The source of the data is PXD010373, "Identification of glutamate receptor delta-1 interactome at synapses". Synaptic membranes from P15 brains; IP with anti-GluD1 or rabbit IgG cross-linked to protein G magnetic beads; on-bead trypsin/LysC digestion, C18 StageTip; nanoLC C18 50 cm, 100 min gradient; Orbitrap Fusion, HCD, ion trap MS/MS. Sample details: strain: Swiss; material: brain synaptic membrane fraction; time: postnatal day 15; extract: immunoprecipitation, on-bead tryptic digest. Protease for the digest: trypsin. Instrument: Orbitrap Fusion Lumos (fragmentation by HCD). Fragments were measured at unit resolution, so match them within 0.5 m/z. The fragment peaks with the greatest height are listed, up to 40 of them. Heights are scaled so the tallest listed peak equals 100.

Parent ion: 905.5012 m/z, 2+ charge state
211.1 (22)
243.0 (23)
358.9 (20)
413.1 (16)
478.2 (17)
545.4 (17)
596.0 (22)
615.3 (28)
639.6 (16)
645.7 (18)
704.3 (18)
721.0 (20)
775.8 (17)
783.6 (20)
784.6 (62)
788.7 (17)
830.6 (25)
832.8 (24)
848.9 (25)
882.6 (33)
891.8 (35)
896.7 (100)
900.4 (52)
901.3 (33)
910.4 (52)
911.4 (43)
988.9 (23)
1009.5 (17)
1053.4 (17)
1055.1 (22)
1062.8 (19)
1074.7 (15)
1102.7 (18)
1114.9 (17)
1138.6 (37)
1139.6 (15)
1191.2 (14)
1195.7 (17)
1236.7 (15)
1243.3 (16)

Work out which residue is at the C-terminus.
K, that is, lysine.

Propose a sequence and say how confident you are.
LEISTKEVPVVHTETK (0.99)

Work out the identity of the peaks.
478.2 -> y4+; 615.3 -> y5+; 910.4 -> y8+; 1009.5 -> y9+; 1138.6 -> y10+; 784.6 -> y14++; 848.9 -> y15++; 243.0 -> b2+; 900.4 -> b8+; 1195.7 -> b11+; 896.7 -> p-H2O++; 901.3 -> b8+ isotope; 1139.6 -> y10+ isotope